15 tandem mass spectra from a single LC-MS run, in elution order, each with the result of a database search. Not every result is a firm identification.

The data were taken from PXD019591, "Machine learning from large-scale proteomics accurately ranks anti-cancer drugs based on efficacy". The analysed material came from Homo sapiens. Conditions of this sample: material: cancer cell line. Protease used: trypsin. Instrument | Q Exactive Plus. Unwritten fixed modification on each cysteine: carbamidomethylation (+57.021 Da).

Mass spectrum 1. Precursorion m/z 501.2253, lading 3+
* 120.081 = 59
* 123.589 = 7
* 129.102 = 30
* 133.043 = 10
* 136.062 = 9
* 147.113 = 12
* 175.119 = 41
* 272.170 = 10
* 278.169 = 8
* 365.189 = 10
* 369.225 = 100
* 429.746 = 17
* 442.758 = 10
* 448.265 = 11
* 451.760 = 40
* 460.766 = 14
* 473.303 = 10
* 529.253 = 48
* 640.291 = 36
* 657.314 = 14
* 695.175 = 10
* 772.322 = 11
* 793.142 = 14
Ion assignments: y1 +R 175.119, y2 +P 272.170, y3 +P 369.225, y4 +C 529.253, y5 +Q 657.314, y5-NH3 640.291, b4-H3PO4 448.265, immonium C(cam) 133.043
Rank 1: KLHS[Phospho]PSDQCPPR
How sure: good
From protein: Zinc finger protein 408 (ZNF408, Q9H9D4); Order taken from the database: K1-D7

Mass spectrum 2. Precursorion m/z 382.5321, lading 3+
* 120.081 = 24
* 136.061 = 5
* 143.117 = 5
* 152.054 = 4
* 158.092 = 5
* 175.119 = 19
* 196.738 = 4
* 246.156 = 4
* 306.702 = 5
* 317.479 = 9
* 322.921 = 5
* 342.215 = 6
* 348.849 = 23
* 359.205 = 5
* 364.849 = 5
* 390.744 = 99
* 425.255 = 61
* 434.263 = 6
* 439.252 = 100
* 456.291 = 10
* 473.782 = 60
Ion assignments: y1 +R 175.119, y4 +PAL 456.291, y5²⁺ +R 306.702, y6²⁺ +A 342.215, y7²⁺ +P 390.744, y9³⁺ +PS[Phospho] 348.849, y1-NH3 158.092, y8-H3PO4²⁺ 425.255, y9-H3PO4²⁺ 473.782
Rank 1: TPS[Phospho]PARPALR
How sure: firm
From protein: DNA replication factor Cdt1 (CDT1, Q9H211); Order taken from the database: P2-S3, P7-L9

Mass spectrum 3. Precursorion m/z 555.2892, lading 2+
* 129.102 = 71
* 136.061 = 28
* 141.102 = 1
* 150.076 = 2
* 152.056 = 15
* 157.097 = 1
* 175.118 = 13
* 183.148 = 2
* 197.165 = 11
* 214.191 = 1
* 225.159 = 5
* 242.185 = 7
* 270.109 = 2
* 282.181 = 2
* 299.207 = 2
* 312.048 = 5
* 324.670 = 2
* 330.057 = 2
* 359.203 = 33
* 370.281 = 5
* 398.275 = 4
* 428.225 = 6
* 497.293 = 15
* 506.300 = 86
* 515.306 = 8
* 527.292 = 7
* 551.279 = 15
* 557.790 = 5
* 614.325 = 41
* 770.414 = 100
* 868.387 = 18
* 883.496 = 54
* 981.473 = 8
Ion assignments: y1 +R 175.118, y3 +PS 359.203, y8 868.387, y9 +L 981.473, b2 +KL 242.185, b3 +G 299.207, b4 +V 398.275, y4-H3PO4 428.225, y5-H3PO4 527.292, y6-H3PO4 614.325, y8-H3PO4 770.414, y9-H3PO4 883.496, b2-NH3 225.159, b3-NH3 282.181, a2 214.191, a4 370.281, precursor-H3PO4²⁺ 506.300, internal GV-CO 129.102, internal GV 157.097
Rank 1: KLGVSVS[Phospho]PSR
How sure: firm
From protein: Zinc finger CCCH domain-containing protein 18 (ZC3H18, Q86VM9); Order taken from the database: S5-S7, P8-S9

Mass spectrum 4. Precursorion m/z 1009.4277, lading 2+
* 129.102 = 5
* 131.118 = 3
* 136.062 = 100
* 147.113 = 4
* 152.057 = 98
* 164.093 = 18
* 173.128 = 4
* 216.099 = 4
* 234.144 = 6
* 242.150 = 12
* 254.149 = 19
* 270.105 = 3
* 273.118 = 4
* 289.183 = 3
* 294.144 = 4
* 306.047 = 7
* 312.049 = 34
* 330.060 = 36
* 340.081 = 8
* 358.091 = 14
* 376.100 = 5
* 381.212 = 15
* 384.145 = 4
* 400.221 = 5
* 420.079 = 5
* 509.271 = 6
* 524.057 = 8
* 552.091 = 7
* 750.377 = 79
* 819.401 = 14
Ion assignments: y1 +K 147.113, y2 +S 234.144, y3 +F 381.212, y4 +Q 509.271, y7 +PGS 750.377, b4 400.221, y1-H2O 129.102, y8-H3PO4 819.401, b3-H2O 254.149, internal QSG 273.118
Rank 1: ASLQSGQEGAGDS[Phospho]PGSQFSK
How sure: good
From protein: Forkhead box protein O1 (FOXO1, Q12778); Order taken from the database: A1-Q4, S5-S13, P14-S16

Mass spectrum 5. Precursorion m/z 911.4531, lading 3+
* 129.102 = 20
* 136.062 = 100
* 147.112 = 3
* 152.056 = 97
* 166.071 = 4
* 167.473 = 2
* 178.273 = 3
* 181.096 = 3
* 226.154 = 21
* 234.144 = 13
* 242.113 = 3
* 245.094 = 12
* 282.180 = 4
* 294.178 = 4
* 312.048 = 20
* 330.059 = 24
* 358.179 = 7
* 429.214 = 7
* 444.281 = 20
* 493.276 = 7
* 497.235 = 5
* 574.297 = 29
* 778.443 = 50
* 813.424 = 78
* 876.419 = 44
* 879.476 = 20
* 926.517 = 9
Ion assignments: y1 +K 147.112, y2 +S 234.144, y4 +PL 444.281, y8 876.419, b2 +M[Oxidation]P 245.094, b3 +L 358.179, b4 +A 429.214, y1-H2O 129.102, y8-H3PO4 778.443, b2-CH4SO 181.096, b3-CH4SO 294.178, b5-CH4SO 493.276, internal PLA 282.180
Rank 1: M[Oxidation]PLAQKPALAPKPTS[Phospho]QTPPAS[Phospho]PLSK
How sure: tentative
Lower-ranked matches: M[Oxidation]PLAQKPALAPKPT[Phospho]SQTPPAS[Phospho]PLSK [speculative]; M[Oxidation]PLAQKPALAPKPTSQT[Phospho]PPAS[Phospho]PLSK [speculative]
From protein: Capping protein-inhibiting regulator of actin dynamics (CRACD, Q6ZU35)

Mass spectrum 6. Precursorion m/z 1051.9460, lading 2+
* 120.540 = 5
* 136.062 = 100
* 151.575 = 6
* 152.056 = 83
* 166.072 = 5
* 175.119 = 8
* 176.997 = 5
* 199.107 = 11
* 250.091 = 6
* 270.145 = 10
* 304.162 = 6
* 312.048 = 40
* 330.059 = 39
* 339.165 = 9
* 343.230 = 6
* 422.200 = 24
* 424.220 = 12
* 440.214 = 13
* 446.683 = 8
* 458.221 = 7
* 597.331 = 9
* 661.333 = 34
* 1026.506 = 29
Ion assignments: y1 +R 175.119, y2 +E 304.162, y5 +PM[Oxidation]I 661.333, b2 +TP 199.107, b3 +A 270.145, b5 +ST 458.221, y5-CH4SO 597.331, y9-H3PO4 1026.506, b4-H2O 339.165, b5-H2O 440.214
Rank 1: TPASTPVS[Phospho]GTPQAS[Phospho]PM[Oxidation]IER
How sure: speculative
Lower-ranked matches: TPASTPVSGT[Phospho]PQAS[Phospho]PM[Oxidation]IER [speculative]; TPAS[Phospho]TPVSGTPQAS[Phospho]PM[Oxidation]IER [speculative]; TPAST[Phospho]PVSGTPQAS[Phospho]PM[Oxidation]IER [speculative]
From protein: BAR/IMD domain-containing adapter protein 2-like 1 (BAIAP2L1, Q9UHR4)

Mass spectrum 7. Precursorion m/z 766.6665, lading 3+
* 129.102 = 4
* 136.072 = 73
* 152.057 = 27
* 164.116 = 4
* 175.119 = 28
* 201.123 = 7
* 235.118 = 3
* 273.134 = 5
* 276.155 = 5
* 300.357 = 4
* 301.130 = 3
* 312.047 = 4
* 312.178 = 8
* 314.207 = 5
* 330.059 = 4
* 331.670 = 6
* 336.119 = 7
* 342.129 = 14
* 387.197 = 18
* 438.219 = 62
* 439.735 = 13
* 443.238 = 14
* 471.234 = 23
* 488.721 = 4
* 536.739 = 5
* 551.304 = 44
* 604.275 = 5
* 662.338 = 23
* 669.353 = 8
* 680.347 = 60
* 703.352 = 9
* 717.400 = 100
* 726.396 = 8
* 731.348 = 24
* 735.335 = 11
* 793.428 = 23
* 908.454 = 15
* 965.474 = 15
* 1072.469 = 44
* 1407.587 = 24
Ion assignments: y1 +R 175.119, y2 +H 312.178, b4 471.234, b6 +PY 731.348, b9 +PED 1072.469, b9²⁺ 536.739, b12 +YGD 1407.587, y4-H3PO4 438.219, y5-H3PO4 551.304, y5-H3PO4²⁺ 276.155, y6-H3PO4 680.347, y7-H3PO4 793.428, y8-H3PO4 908.454, y9-H3PO4 965.474, y13-H3PO4²⁺ 735.335, a4 443.238, a6 703.352, internal HP 235.118, internal YH-CO 273.134, internal YH 301.130, internal DYG 336.119, internal PED 342.129
Rank 1: VAYHPYPEDYGDIEIGS[Phospho]HR
How sure: firm
From protein: Insulin receptor substrate 2 (IRS2, Q9Y4H2); Order taken from the database: V1-H4, P5-Y6, P7-D9, Y10-D12, I13-S17

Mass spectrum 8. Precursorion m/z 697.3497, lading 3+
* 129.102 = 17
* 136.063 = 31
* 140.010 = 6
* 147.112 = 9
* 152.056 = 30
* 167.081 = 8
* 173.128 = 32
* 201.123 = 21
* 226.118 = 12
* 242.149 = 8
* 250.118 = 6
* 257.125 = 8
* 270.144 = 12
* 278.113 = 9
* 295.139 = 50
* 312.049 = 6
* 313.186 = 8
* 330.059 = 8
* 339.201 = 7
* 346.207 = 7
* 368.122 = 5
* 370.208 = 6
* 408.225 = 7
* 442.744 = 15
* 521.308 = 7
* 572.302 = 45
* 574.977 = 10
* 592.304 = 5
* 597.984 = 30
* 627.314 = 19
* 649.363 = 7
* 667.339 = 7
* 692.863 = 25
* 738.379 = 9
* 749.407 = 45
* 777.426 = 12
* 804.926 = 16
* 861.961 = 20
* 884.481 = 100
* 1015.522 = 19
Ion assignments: y1 +K 147.112, y4 +GAA 346.207, y6 +PE 572.302, y9 +PSK 884.481, y9²⁺ 442.744, y10 +M 1015.522, y13²⁺ +LQQ 692.863, y14²⁺ +L 749.407, y16²⁺ +PQ 861.961, y16³⁺ 574.977, b2 +SL 201.123, b3 +S[Phospho] 368.122, y1-H2O 129.102, y12-H2O²⁺ 627.314, y15-NH3²⁺ 804.926, b3-H3PO4 270.144, a2 173.128, internal PQ 226.118, internal QL 242.149, internal QQ 257.125, internal PSK 313.186, internal PQL 339.201, internal LQQ 370.208
Rank 1: SLS[Phospho]PQLLQQMPSKPEGAAK
How sure: good
From protein: SH3 and multiple ankyrin repeat domains protein 2 (SHANK2, Q9UPX8); Order taken from the database: S1-L2, P4-Q5, L7-Q9, P11-K13, P14-E15, G16-A18

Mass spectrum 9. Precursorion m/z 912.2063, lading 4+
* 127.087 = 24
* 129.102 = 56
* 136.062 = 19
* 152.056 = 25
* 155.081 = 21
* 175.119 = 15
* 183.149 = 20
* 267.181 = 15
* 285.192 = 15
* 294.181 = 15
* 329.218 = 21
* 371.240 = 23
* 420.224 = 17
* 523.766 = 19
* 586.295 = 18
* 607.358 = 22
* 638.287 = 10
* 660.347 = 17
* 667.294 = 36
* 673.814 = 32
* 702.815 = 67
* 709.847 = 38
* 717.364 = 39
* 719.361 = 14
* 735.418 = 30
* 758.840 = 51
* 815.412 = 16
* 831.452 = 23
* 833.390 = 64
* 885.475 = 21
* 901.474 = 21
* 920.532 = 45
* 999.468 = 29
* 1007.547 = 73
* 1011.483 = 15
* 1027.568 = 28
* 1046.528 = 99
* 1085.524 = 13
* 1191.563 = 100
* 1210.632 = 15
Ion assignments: y1 +R 175.119, y3 +PV 371.240, y7 833.390, y13²⁺ 758.840, b3 +KTV 329.218, b8 920.532, b11²⁺ +PPV 607.358, y7-H3PO4 735.418, y9-H3PO4 999.468, y13-H3PO4²⁺ 709.847, internal PPV 294.181, internal PPPQ 420.224
Rank 1: KTVPLFPHPPVPSLSTSESKPPPQPS[Phospho]PPTS[Phospho]PVR
How sure: fair
Lower-ranked matches: KTVPLFPHPPVPSLSTSESKPPPQPS[Phospho]PPT[Phospho]SPVR [speculative]
From protein: Pleckstrin homology domain-containing family A member 7 (PLEKHA7, Q6IQ23)

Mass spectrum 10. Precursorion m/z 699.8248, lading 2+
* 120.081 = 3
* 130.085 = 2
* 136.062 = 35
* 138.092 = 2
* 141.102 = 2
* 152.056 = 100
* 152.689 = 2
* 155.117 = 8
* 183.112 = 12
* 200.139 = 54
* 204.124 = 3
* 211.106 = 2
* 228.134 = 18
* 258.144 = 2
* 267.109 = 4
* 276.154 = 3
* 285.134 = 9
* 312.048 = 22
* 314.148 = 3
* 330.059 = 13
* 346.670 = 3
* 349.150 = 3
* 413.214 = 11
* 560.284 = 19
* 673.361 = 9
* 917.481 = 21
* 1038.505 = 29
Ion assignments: y2 +EK 276.154, y3 +H 413.214, y4 +F 560.284, y5 +I 673.361, y7 +PF 917.481, b2 +NL 228.134, y1-NH3 130.085, y2-H2O 258.144, b2-NH3 211.106, a2 200.139, immonium F 120.081
Rank 1: NLSS[Phospho]PFIFHEK
How sure: fair
Lower-ranked matches: NLS[Phospho]SPFIFHEK [speculative]
From protein: Cationic amino acid transporter 2 (SLC7A2, P52569)

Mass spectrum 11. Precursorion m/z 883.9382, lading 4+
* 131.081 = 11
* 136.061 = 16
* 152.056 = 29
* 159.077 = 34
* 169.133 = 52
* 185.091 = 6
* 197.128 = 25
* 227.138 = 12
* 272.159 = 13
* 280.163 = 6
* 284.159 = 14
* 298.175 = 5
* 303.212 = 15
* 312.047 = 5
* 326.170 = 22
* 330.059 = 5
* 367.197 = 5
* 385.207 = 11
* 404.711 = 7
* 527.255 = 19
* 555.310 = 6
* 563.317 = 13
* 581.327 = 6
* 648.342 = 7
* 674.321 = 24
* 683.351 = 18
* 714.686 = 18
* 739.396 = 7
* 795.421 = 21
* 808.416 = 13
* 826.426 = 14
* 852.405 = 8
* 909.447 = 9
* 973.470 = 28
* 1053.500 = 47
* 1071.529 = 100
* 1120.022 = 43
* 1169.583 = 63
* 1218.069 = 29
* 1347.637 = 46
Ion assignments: y2 +RK 303.212, y5 +QHD 683.351, y9 1053.500, y9²⁺ 527.255, b2 +SA 159.077, b3 +L 272.159, b6 +PVS 555.310, b8 +PS 739.396, y12-H3PO4 1347.637, y12-H3PO4²⁺ 674.321, y15-H3PO4²⁺ 852.405, y17-H3PO4²⁺ 973.470, y19-H3PO4²⁺ 1071.529, y21-H3PO4²⁺ 1169.583, a2 131.081, internal PV-CO 169.133, internal SP 185.091, internal PV 197.128, internal PSI-H2O 280.163, internal PVS 284.159, internal PSI 298.175, internal PVE 326.170, internal SPSI 385.207, internal PVSPSI 581.327
Rank 1: SALPVSPSISSAPVPVEIENLPQS[Phospho]PGTDQHDRK
How sure: good
From protein: Band 4.1-like protein 5 (EPB41L5, Q9HCM4); Order taken from the database: S1-A2, P4-S6, P7-S8, I9-S24, P25-D28, Q29-D31, R32-K33

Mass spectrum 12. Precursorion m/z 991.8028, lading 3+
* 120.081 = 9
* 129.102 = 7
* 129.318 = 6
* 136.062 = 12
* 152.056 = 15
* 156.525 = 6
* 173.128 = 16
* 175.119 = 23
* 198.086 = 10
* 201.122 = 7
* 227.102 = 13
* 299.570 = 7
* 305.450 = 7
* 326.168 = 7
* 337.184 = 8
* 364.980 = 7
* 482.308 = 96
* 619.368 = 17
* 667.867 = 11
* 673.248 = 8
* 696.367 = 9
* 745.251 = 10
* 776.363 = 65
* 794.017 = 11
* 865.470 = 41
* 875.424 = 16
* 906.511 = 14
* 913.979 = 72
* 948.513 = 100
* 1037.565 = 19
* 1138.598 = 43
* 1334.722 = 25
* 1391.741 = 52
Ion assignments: y1 +R 175.119, y4 +PPI 482.308, y5 +H 619.368, y8 +TSV 906.511, y9 +M 1037.565, y10 +T 1138.598, y12 +PV 1334.722, y12²⁺ 667.867, y13 +G 1391.741, y13²⁺ 696.367, y17²⁺ 865.470, b2 +TV 201.122, y19-H3PO4²⁺ 948.513, a2 173.128
Rank 1: TVQS[Phospho]PNSSVPS[Phospho]PGLAGPVTMTSVHPPIR
How sure: fair
Lower-ranked matches: TVQSPNS[Phospho]SVPS[Phospho]PGLAGPVTMTSVHPPIR [speculative]; TVQSPNSS[Phospho]VPS[Phospho]PGLAGPVTMTSVHPPIR [speculative]
From protein: Transcription intermediary factor 1-alpha (TRIM24, O15164)

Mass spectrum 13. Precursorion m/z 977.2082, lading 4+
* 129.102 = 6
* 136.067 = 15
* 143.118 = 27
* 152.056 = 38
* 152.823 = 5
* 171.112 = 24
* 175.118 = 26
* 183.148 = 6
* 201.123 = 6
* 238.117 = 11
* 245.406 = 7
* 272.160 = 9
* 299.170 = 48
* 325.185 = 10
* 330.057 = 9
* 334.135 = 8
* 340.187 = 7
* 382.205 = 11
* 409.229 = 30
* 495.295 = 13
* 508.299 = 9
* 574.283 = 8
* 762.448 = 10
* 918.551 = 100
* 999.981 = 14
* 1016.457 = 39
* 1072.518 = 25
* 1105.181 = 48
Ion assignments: y1 +R 175.118, y3 +PH 409.229, y4 +V 508.299, y8 918.551, y17²⁺ 999.981, y29³⁺ 1105.181, b2 +GL 171.112, b3 +Q 299.170, b5-H3PO4 495.295, b8-H3PO4 762.448, a2 143.118, internal TV 201.123, internal PGIG 325.185, internal PGIGG 382.205
Rank 1: GLQLT[Phospho]PGIGGMQQHFFDDEDRTVPST[Phospho]PTLVVPHR
How sure: tentative
Lower-ranked matches: GLQLT[Phospho]PGIGGMQQHFFDDEDRTVPS[Phospho]TPTLVVPHR [speculative]; GLQLT[Phospho]PGIGGMQQHFFDDEDRT[Phospho]VPSTPTLVVPHR [speculative]
From protein: Nucleoprotein TPR (TPR, P12270)

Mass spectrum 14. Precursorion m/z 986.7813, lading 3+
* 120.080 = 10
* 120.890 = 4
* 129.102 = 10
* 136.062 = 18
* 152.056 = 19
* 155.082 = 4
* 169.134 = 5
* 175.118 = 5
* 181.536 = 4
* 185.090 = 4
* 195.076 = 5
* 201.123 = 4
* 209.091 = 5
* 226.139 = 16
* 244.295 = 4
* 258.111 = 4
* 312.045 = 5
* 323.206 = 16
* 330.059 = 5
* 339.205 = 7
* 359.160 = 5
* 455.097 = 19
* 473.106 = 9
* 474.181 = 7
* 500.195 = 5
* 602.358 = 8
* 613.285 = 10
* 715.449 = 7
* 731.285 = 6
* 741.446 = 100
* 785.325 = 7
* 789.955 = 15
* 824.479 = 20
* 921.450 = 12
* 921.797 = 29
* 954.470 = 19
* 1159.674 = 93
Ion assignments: y1 +R 175.118, y6 602.358, y7 +I 715.449, y11 1159.674, y14²⁺ +PPK 741.446, b3 +DKD 359.160, b4 +D 474.181, b6 +QE 731.285, y16-H3PO4²⁺ 824.479, internal TV 201.123, internal PPK 323.206, immonium F 120.080
Rank 1: DKDDQEWES[Phospho]PS[Phospho]PPKPTVFISGVIAR
How sure: good
From protein: Death-associated protein 1 (DAP, P51397); Order taken from the database: D1-D3, Q5-E6, W7-S11, P12-K14, P15-F18, S20-A24

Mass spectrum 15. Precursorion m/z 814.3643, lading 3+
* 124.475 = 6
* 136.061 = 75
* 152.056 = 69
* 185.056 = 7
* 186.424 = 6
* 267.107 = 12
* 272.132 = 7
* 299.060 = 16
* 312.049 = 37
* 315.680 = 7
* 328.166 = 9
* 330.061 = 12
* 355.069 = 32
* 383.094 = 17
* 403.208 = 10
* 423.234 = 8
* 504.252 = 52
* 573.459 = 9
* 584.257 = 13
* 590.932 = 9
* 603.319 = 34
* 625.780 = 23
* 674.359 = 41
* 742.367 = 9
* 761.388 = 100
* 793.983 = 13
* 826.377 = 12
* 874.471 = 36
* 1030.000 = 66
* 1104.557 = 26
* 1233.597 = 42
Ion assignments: y3 +NNR 403.208, y4 +T 504.252, y5 +V 603.319, y6 +A 674.359, y7 +S 761.388, y8 +L 874.471, y10 +ET 1104.557, y11 +E 1233.597, y13²⁺ +HL 742.367, y18²⁺ 1030.000, b3 +NST[Phospho] 383.094, y2-NH3 272.132, b2-NH3 185.056, internal EH 267.107
Rank 1: NST[Phospho]PFMAEHLEETLSAVTNNR
How sure: fair
Lower-ranked matches: NS[Phospho]TPFMAEHLEETLSAVTNNR [speculative]
From protein: Eukaryotic translation initiation factor 4E transporter (EIF4ENIF1, Q9NRA8)